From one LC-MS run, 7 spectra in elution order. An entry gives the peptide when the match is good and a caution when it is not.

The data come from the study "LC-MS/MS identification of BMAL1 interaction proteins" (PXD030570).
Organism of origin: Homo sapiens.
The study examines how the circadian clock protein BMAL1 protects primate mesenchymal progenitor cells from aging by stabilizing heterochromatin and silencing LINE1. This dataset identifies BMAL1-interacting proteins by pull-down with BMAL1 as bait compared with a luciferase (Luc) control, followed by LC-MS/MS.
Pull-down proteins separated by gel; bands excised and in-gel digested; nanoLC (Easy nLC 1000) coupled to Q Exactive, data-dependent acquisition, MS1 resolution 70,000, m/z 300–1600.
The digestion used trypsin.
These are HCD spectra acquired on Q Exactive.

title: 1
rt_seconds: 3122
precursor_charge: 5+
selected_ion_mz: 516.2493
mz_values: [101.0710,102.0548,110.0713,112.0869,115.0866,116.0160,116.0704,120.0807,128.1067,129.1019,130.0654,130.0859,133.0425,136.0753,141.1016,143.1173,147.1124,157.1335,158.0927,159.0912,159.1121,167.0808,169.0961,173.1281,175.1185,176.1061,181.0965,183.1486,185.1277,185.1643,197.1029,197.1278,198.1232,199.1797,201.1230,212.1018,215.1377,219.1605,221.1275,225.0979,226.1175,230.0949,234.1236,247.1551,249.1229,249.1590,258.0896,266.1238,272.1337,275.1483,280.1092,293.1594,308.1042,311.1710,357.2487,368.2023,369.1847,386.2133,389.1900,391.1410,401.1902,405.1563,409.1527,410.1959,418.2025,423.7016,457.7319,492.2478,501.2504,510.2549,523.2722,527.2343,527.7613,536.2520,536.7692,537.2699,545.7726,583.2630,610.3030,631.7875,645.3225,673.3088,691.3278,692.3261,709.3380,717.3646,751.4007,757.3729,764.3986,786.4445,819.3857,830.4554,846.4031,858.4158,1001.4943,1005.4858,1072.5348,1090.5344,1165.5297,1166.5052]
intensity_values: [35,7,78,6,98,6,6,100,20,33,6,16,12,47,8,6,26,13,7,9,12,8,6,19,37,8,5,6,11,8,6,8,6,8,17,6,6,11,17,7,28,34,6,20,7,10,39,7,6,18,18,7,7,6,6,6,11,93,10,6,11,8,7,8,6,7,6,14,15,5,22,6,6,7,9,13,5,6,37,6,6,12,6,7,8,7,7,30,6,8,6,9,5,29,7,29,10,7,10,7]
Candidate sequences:
1. (ac)-LHNFHQLSAPQPC(cam)FTFSHPNR (confidence 0.85)
Molecular formula: C116H165N35O31S
Bond coverage: 14 of 20
Assignments:
m/z 175.1185: y1
m/z 386.2133: y3
m/z 523.2722: y4
m/z 610.3030: y5
m/z 757.3729: y6
m/z 858.4158: y7
m/z 1005.4858: y8
m/z 583.2630: y9++
m/z 631.7875: y10++
m/z 293.1594: b2
m/z 691.3278: b5
m/z 819.3857: b6
m/z 410.1959: b6++
m/z 510.2549: b8++
m/z 1090.5344: b9
m/z 545.7726: b9++
m/z 158.0927: y1-NH3
m/z 272.1337: y2-NH3
m/z 368.2023: y3-H2O
m/z 369.1847: y3-NH3
m/z 275.1483: b2-H2O
m/z 389.1900: b3-H2O
m/z 401.1902: b6-H2O++
m/z 457.7319: b7-H2O++
m/z 1001.4943: b8-H2O
m/z 501.2504: b8-H2O++
m/z 1072.5348: b9-H2O
m/z 536.7692: b9-H2O++
m/z 128.1067: a1
m/z 141.1016: internal AP-CO
m/z 169.0961: internal AP
m/z 173.1281: internal LS-CO
m/z 197.1029: internal SH-CO
m/z 198.1232: internal PQ-CO
m/z 201.1230: internal LS
m/z 212.1018: internal PN
m/z 221.1275: internal FT-CO
m/z 225.0979: internal SH
m/z 226.1175: internal PQ
m/z 230.0949: internal PC(cam)-CO
m/z 249.1229: internal FT
m/z 258.0896: internal PC(cam)
m/z 266.1238: internal HQ
m/z 280.1092: internal C(cam)F-CO
m/z 308.1042: internal C(cam)F
m/z 391.1410: internal C(cam)FT-H2O
m/z 405.1563: internal PC(cam)F
m/z 409.1527: internal C(cam)FT
m/z 527.2343: internal NFHQ
m/z 101.0710: Imm-Q
m/z 110.0713: Imm-H
m/z 112.0869: Imm-R-NH3
m/z 120.0807: Imm-F
m/z 133.0425: Imm-C(cam)

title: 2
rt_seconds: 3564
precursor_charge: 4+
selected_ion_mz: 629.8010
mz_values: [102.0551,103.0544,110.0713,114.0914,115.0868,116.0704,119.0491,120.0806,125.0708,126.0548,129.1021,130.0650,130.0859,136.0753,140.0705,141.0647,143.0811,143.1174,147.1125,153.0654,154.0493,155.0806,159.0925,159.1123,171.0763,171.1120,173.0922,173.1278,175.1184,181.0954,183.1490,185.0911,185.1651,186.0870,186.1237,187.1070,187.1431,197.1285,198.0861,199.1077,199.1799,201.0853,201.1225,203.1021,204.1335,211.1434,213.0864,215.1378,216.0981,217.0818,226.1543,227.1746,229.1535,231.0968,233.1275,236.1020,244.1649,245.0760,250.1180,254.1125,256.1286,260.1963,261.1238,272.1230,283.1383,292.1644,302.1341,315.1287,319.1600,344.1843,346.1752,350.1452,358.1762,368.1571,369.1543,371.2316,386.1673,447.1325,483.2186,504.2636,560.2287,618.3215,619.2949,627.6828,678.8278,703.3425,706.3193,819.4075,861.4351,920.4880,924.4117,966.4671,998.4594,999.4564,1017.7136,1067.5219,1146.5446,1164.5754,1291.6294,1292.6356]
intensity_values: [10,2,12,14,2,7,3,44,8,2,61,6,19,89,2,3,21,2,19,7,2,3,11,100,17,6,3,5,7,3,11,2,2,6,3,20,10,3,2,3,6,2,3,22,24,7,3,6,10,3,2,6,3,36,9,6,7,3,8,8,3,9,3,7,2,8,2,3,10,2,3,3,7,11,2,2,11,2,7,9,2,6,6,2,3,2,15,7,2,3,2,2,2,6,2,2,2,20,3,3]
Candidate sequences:
1. (ac)-GATNPYTEANYKPTFLSDDELK (confidence 0.90)
Molecular formula: C112H166N26O40
Bond coverage: 13 of 21
Assignments:
m/z 147.1125: y1
m/z 260.1963: y2
m/z 504.2636: y4
m/z 619.2949: y5
m/z 706.3193: y6
m/z 819.4075: y7
m/z 966.4671: y8
m/z 1067.5219: y9
m/z 1164.5754: y10
m/z 171.0763: b2
m/z 272.1230: b3
m/z 386.1673: b4
m/z 483.2186: b5
m/z 129.1021: y1-H2O
m/z 130.0859: y1-NH3
m/z 371.2316: y3-H2O
m/z 153.0654: b2-H2O
m/z 254.1125: b3-H2O
m/z 368.1571: b4-H2O
m/z 998.4594: b18-NH3++
m/z 143.0811: a2
m/z 302.1341: internal TEA
m/z 315.1287: internal EAN
m/z 346.1752: internal PTF
m/z 447.1325: internal SDDE
m/z 102.0551: Imm-E
m/z 120.0806: Imm-F
m/z 136.0753: Imm-Y

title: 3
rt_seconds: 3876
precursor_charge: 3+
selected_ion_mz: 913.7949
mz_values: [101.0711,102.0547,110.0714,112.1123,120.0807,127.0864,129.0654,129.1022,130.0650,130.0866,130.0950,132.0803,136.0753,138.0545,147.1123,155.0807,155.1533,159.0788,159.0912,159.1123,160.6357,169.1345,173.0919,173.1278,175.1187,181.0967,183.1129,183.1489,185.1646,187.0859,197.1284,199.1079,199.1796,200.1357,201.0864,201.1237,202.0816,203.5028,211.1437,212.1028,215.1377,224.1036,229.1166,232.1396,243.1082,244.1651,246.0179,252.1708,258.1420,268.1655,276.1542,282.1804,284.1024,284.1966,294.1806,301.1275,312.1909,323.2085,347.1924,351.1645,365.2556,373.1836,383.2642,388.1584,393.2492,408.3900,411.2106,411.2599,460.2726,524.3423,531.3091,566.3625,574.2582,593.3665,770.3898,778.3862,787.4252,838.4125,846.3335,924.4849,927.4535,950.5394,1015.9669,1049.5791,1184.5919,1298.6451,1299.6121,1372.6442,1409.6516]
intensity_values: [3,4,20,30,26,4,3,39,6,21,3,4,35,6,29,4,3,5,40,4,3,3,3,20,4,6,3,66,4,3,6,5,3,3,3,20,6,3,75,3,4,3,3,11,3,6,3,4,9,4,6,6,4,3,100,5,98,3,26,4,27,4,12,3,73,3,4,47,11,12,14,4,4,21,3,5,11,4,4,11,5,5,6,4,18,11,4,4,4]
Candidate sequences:
1. (+26)-LATVISVWNSDTQNPYHQQALAEK (confidence 0.90)
Bond coverage: 13 of 23
Assignments:
m/z 147.1123: y1
m/z 276.1542: y2
m/z 347.1924: y3
m/z 460.2726: y4
m/z 531.3091: y5
m/z 787.4252: y7
m/z 924.4849: y8
m/z 1184.5919: y10
m/z 1298.6451: y11
m/z 211.1437: b2
m/z 312.1909: b3
m/z 411.2599: b4
m/z 524.3423: b5
m/z 129.1022: y1-H2O
m/z 130.0866: y1-NH3
m/z 258.1420: y2-H2O
m/z 294.1806: b3-H2O
m/z 393.2492: b4-H2O
m/z 593.3665: b6-H2O
m/z 112.1123: a1
m/z 183.1489: a2
m/z 284.1966: a3
m/z 383.2642: a4
m/z 155.0807: internal AT-H2O
m/z 173.0919: internal AT
m/z 173.1278: internal TV-CO
m/z 183.1129: internal TV-H2O
m/z 201.0864: internal AE
m/z 201.1237: internal TV
m/z 202.0816: internal NS
m/z 212.1028: internal NP
m/z 243.1082: internal QN
m/z 301.1275: internal WN
m/z 373.1836: internal SVW
m/z 388.1584: internal WNS
m/z 101.0711: Imm-Q
m/z 102.0547: Imm-E
m/z 110.0714: Imm-H
m/z 136.0753: Imm-Y
m/z 159.0912: Imm-W

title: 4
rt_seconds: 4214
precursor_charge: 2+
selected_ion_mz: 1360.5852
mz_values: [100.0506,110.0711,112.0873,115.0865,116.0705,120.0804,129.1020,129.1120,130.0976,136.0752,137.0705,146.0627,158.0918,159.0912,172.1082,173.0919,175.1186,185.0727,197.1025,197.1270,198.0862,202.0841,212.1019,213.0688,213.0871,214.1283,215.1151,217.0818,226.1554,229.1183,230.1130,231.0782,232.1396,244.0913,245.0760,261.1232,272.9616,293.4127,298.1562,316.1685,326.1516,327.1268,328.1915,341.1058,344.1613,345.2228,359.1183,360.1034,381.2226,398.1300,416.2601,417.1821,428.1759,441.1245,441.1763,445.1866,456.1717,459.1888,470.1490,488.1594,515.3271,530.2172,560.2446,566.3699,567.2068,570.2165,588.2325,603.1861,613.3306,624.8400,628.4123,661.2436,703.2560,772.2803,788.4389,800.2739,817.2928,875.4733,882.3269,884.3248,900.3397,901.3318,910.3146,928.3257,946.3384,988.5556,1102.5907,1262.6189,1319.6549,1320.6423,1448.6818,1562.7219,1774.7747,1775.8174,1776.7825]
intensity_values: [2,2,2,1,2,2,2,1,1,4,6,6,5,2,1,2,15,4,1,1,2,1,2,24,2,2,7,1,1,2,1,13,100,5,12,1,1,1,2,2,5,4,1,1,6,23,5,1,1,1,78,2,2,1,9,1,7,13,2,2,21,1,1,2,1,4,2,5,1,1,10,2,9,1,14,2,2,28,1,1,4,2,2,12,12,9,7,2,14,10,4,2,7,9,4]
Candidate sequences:
1. (+26)-M(ox)GLDEDNEPDNEGC(cam)NLSC(cam)LVAIGR (confidence 0.70)
Assignments:
m/z 175.1186: y1
m/z 232.1396: y2
m/z 345.2228: y3
m/z 416.2601: y4
m/z 515.3271: y5
m/z 628.4123: y6
m/z 788.4389: y7
m/z 875.4733: y8
m/z 988.5556: y9
m/z 1102.5907: y10
m/z 1262.6189: y11
m/z 1319.6549: y12
m/z 1448.6818: y13
m/z 1562.7219: y14
m/z 231.0782: b2
m/z 344.1613: b3
m/z 459.1888: b4
m/z 588.2325: b5
m/z 703.2560: b6
m/z 817.2928: b7
m/z 946.3384: b8
m/z 158.0918: y1-NH3
m/z 214.1283: y2-H2O
m/z 215.1151: y2-NH3
m/z 328.1915: y3-NH3
m/z 213.0688: b2-H2O
m/z 326.1516: b3-H2O
m/z 441.1763: b4-H2O
m/z 570.2165: b5-H2O
m/z 800.2739: b7-NH3
m/z 928.3257: b8-H2O
m/z 146.0627: a1
m/z 316.1685: a3
m/z 213.0871: internal PD
m/z 217.0818: internal DE-CO
m/z 229.1183: internal LD
m/z 244.0913: internal NE
m/z 245.0760: internal DE
m/z 327.1268: internal PDN
m/z 341.1058: internal EDN-H2O
m/z 359.1183: internal EDN
m/z 360.1034: internal DED
m/z 445.1866: internal GC(cam)NL
m/z 456.1717: internal DNEP
m/z 488.1594: internal EDNE
m/z 112.0873: Imm-R-NH3
m/z 129.1120: Imm-R

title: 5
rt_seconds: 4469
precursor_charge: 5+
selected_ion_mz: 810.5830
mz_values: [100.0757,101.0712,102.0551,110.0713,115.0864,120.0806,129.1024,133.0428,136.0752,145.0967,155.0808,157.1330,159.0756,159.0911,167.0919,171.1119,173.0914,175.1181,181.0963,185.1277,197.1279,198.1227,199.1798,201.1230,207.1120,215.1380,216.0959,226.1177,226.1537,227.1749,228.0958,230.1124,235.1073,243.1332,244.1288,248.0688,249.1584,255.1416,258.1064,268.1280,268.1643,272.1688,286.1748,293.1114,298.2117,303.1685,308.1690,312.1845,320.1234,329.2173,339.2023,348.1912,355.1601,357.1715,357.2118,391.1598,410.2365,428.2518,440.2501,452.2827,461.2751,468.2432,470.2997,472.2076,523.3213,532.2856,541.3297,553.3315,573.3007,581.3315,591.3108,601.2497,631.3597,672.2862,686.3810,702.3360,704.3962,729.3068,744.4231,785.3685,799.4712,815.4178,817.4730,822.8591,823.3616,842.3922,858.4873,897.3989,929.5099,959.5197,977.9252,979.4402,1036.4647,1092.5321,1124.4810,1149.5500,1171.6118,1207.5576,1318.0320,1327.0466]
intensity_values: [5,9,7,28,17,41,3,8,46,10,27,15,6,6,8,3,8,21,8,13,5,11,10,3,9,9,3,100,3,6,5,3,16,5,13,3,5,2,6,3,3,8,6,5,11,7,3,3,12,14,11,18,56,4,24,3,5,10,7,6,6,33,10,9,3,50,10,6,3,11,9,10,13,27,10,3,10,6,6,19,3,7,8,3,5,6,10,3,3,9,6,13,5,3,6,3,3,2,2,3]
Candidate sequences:
1. ATAILAYLPQELLGTSC(cam)YEYFH(cam)QDDIGHLAEC(cam)HR (confidence 0.30)
2. ATAILAYLPQELLGTSC(cam)YEYFHQD(cam)DIGHLAEC(cam)HR (confidence 0.25)
3. ATAILAYLPQELLGTSC(cam)YEYFHQDDIGH(cam)LAEC(cam)HR (confidence 0.10)
Localization is not certain.
Assignments under the best match:
m/z 175.1181: y1
m/z 472.2076: y3
m/z 601.2497: y4
m/z 672.2862: y5
m/z 785.3685: y6
m/z 979.4402: y8
m/z 1092.5321: y9
m/z 1207.5576: y10
m/z 822.8591: y13++
m/z 977.9252: y15++
m/z 173.0914: b2
m/z 244.1288: b3
m/z 357.2118: b4
m/z 470.2997: b5
m/z 541.3297: b6
m/z 704.3962: b7
m/z 817.4730: b8
m/z 228.0958: y3-NH3++
m/z 1318.0320: y21-NH3++
m/z 155.0808: b2-H2O
m/z 226.1177: b3-H2O
m/z 339.2023: b4-H2O
m/z 452.2827: b5-H2O
m/z 523.3213: b6-H2O
m/z 686.3810: b7-H2O
m/z 799.4712: b8-H2O
m/z 145.0967: a2
m/z 329.2173: a4
m/z 157.1330: internal AI-CO
m/z 159.0756: internal GT
m/z 171.1119: internal LG
m/z 185.1277: internal AI
m/z 199.1798: internal IL-CO
m/z 207.1120: internal AY-CO
m/z 215.1380: internal EL-CO
m/z 227.1749: internal IL
m/z 230.1124: internal QE-CO
m/z 235.1073: internal AY
m/z 243.1332: internal EL
m/z 248.0688: internal SC(cam)
m/z 258.1064: internal QE
m/z 268.1643: internal TAI-H2O
m/z 286.1748: internal TAI
m/z 293.1114: internal YE
m/z 298.2117: internal AIL
m/z 308.1690: internal IGH
m/z 348.1912: internal LAY
m/z 355.1601: internal PQE
m/z 461.2751: internal ILAY
m/z 468.2432: internal LPQE
m/z 101.0712: Imm-Q
m/z 102.0551: Imm-E
m/z 110.0713: Imm-H
m/z 120.0806: Imm-F
m/z 133.0428: Imm-C(cam)
m/z 136.0752: Imm-Y
m/z 823.3616: y13++ iso1

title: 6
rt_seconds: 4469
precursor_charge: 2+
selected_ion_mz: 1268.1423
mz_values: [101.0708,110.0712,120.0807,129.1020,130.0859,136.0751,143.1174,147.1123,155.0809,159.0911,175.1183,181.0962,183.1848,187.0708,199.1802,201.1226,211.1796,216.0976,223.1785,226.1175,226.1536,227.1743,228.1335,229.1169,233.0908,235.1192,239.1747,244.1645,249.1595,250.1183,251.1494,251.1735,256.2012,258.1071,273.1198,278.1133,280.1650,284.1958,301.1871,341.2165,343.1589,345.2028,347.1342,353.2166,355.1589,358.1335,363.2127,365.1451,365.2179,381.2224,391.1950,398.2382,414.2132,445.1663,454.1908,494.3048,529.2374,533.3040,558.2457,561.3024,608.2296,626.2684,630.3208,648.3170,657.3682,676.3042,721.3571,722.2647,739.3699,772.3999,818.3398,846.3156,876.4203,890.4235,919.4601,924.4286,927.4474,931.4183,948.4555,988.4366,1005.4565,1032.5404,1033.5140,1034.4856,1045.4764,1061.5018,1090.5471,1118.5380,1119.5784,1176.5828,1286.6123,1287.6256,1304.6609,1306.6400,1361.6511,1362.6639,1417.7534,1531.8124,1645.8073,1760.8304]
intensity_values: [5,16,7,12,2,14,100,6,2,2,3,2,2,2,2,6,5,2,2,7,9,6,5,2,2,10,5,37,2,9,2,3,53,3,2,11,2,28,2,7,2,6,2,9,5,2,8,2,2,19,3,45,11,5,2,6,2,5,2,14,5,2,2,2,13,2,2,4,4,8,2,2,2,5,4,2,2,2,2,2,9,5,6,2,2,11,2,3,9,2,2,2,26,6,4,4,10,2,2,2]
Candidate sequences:
1. (cam)-ILNYSQNDLIGQSLFDYLHPK (confidence 0.75)
Assignments:
m/z 147.1123: y1
m/z 244.1645: y2
m/z 381.2224: y3
m/z 494.3048: y4
m/z 657.3682: y5
m/z 772.3999: y6
m/z 919.4601: y7
m/z 1032.5404: y8
m/z 1119.5784: y9
m/z 1304.6609: y11
m/z 1417.7534: y12
m/z 284.1958: b2
m/z 398.2382: b3
m/z 561.3024: b4
m/z 890.4235: b7
m/z 1005.4565: b8
m/z 1118.5380: b9
m/z 129.1020: y1-H2O
m/z 130.0859: y1-NH3
m/z 226.1536: y2-H2O
m/z 363.2127: y3-H2O
m/z 1287.6256: y11-NH3
m/z 630.3208: b5-H2O
m/z 988.4366: b8-NH3
m/z 143.1174: a1
m/z 256.2012: a2
m/z 533.3040: a4
m/z 1090.5471: a9
m/z 199.1802: internal LI-CO
m/z 201.1226: internal SL
m/z 216.0976: internal SQ
m/z 227.1743: internal LI
m/z 228.1335: internal LN
m/z 229.1169: internal DL
m/z 235.1192: internal HP
m/z 250.1183: internal NY-CO
m/z 251.1494: internal LH
m/z 273.1198: internal GQS
m/z 278.1133: internal NY
m/z 343.1589: internal NDL
m/z 347.1342: internal NYS-H2O
m/z 358.1335: internal QND
m/z 365.1451: internal NYS
m/z 391.1950: internal LNY
m/z 414.2132: internal YLH
m/z 445.1663: internal SQND
m/z 529.2374: internal DYLH
m/z 101.0708: Imm-Q
m/z 110.0712: Imm-H
m/z 120.0807: Imm-F
m/z 136.0751: Imm-Y

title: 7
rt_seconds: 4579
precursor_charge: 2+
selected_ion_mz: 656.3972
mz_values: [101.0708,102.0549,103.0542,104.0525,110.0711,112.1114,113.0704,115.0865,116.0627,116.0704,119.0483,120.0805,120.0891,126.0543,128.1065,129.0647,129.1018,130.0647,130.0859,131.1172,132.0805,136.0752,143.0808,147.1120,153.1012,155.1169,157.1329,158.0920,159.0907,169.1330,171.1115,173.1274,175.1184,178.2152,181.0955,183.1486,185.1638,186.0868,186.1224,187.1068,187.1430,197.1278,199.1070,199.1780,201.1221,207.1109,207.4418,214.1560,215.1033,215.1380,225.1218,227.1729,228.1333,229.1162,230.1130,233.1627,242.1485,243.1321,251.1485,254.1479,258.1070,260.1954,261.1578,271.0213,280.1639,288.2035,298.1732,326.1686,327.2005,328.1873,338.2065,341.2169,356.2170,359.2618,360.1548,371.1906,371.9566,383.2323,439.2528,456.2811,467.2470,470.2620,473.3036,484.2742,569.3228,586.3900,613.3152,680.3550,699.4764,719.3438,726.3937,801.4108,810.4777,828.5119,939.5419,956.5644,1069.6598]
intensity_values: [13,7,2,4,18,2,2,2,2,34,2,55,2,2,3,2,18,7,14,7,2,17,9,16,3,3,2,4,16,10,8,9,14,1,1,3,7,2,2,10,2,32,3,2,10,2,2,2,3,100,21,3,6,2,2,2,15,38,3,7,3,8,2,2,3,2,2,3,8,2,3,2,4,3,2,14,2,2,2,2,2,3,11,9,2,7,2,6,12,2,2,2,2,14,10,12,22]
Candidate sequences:
1. (ac)-TVLQELINVLK (confidence 0.70)
Assignments:
m/z 147.1120: y1
m/z 260.1954: y2
m/z 359.2618: y3
m/z 473.3036: y4
m/z 586.3900: y5
m/z 699.4764: y6
m/z 828.5119: y7
m/z 956.5644: y8
m/z 1069.6598: y9
m/z 243.1321: b2
m/z 356.2170: b3
m/z 484.2742: b4
m/z 613.3152: b5
m/z 726.3937: b6
m/z 129.1018: y1-H2O
m/z 130.0859: y1-NH3
m/z 456.2811: y4-NH3
m/z 939.5419: y8-NH3
m/z 225.1218: b2-H2O
m/z 338.2065: b3-H2O
m/z 467.2470: b4-NH3
m/z 116.0704: a1
m/z 215.1380: a2
m/z 199.1780: internal LI-CO
m/z 214.1560: internal LQ-CO
m/z 227.1729: internal LI
m/z 228.1333: internal IN
m/z 230.1130: internal QE-CO
m/z 242.1485: internal LQ
m/z 258.1070: internal QE
m/z 327.2005: internal INV
m/z 341.2169: internal VLQ
m/z 371.1906: internal LQE
m/z 101.0708: Imm-Q
m/z 102.0549: Imm-E